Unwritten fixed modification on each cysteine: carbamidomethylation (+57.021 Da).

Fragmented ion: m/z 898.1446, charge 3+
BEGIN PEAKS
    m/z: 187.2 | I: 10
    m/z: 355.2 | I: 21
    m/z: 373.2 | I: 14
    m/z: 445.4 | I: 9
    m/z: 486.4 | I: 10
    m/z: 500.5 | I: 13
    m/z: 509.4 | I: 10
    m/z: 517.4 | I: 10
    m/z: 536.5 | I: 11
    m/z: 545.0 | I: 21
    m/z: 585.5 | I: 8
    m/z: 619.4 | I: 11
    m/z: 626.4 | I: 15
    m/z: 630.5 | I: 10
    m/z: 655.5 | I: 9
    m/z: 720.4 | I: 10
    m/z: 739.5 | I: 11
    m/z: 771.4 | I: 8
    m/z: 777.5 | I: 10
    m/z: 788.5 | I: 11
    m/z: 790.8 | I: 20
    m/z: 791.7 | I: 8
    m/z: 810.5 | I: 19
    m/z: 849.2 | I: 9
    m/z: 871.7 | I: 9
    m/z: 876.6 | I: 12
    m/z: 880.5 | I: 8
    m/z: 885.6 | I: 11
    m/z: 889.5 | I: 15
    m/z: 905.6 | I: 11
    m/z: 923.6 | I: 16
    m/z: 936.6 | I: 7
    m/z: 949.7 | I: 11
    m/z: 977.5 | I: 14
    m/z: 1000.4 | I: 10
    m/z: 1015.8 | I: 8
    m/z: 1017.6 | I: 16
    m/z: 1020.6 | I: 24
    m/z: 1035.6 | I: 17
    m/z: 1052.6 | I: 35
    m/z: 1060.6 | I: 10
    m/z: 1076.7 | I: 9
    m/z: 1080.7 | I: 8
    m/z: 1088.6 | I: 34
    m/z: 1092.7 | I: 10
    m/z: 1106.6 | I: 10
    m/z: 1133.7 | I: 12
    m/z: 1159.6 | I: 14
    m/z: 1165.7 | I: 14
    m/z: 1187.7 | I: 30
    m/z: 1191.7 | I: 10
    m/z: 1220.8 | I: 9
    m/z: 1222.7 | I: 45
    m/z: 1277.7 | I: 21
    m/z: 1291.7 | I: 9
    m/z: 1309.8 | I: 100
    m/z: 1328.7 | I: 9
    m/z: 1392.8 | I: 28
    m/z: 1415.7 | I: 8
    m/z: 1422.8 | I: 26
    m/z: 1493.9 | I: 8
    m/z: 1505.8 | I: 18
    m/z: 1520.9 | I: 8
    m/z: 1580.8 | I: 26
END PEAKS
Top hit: TRVETSNTQAVLDGSLDQFIVASLK (0.99)
Modified residues: none
Molecular formula: C116H194N32O41
Calculated mass: 2691.4079 Da
Matched intensity: 38%
Bonds covered: 15 of 24
Order not fixed by the main ion series: T1-E4, T5-N7, V21-K25
Peak identities:
BEGIN PEAKS
    m/z: 187.2 | I: 10 [unassigned]
    m/z: 355.2 | I: 21 [unassigned]
    m/z: 373.2 | I: 14 [unassigned]
    m/z: 445.4 | I: 9 [b8++]
    m/z: 486.4 | I: 10 [b4+]
    m/z: 500.5 | I: 13 [y5-NH3+ or b9-H2O++]
    m/z: 509.4 | I: 10 [b9++]
    m/z: 517.4 | I: 10 [y5+]
    m/z: 536.5 | I: 11 [unassigned]
    m/z: 545.0 | I: 21 [b10++]
    m/z: 585.5 | I: 8 [b11-H2O++]
    m/z: 619.4 | I: 11 [unassigned]
    m/z: 626.4 | I: 15 [unassigned]
    m/z: 630.5 | I: 10 [y6+]
    m/z: 655.5 | I: 9 [unassigned]
    m/z: 720.4 | I: 10 [unassigned]
    m/z: 739.5 | I: 11 [unassigned]
    m/z: 771.4 | I: 8 [b7-NH3+ or b15-H2O++]
    m/z: 777.5 | I: 10 [y7+]
    m/z: 788.5 | I: 11 [b7+]
    m/z: 790.8 | I: 20 [unassigned]
    m/z: 791.7 | I: 8 [unassigned]
    m/z: 810.5 | I: 19 [unassigned]
    m/z: 849.2 | I: 9 [unassigned]
    m/z: 871.7 | I: 9 [unassigned]
    m/z: 876.6 | I: 12 [unassigned]
    m/z: 880.5 | I: 8 [unassigned]
    m/z: 885.6 | I: 11 [b17-H2O++]
    m/z: 889.5 | I: 15 [b8+]
    m/z: 905.6 | I: 11 [y8+]
    m/z: 923.6 | I: 16 [unassigned]
    m/z: 936.6 | I: 7 [unassigned]
    m/z: 949.7 | I: 11 [b18-H2O++]
    m/z: 977.5 | I: 14 [unassigned]
    m/z: 1000.4 | I: 10 [unassigned]
    m/z: 1015.8 | I: 8 [unassigned]
    m/z: 1017.6 | I: 16 [b9+]
    m/z: 1020.6 | I: 24 [y9+]
    m/z: 1035.6 | I: 17 [unassigned]
    m/z: 1052.6 | I: 35 [unassigned]
    m/z: 1060.6 | I: 10 [a10+]
    m/z: 1076.7 | I: 9 [unassigned]
    m/z: 1080.7 | I: 8 [unassigned]
    m/z: 1088.6 | I: 34 [b10+ or b20++]
    m/z: 1092.7 | I: 10 [unassigned]
    m/z: 1106.6 | I: 10 [unassigned]
    m/z: 1133.7 | I: 12 [y10+]
    m/z: 1159.6 | I: 14 [unassigned]
    m/z: 1165.7 | I: 14 [unassigned]
    m/z: 1187.7 | I: 30 [b11+]
    m/z: 1191.7 | I: 10 [unassigned]
    m/z: 1220.8 | I: 9 [y11+]
    m/z: 1222.7 | I: 45 [unassigned]
    m/z: 1277.7 | I: 21 [y12+]
    m/z: 1291.7 | I: 9 [unassigned]
    m/z: 1309.8 | I: 100 [unassigned]
    m/z: 1328.7 | I: 9 [unassigned]
    m/z: 1392.8 | I: 28 [y13+]
    m/z: 1415.7 | I: 8 [b13+]
    m/z: 1422.8 | I: 26 [unassigned]
    m/z: 1493.9 | I: 8 [unassigned]
    m/z: 1505.8 | I: 18 [y14+]
    m/z: 1520.9 | I: 8 [unassigned]
    m/z: 1580.8 | I: 26 [unassigned]
END PEAKS

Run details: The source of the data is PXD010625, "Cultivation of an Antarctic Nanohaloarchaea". The digestion used trypsin. Data acquired on Orbitrap Fusion Lumos. Low-resolution MS/MS; allow 0.5 m/z on fragment masses.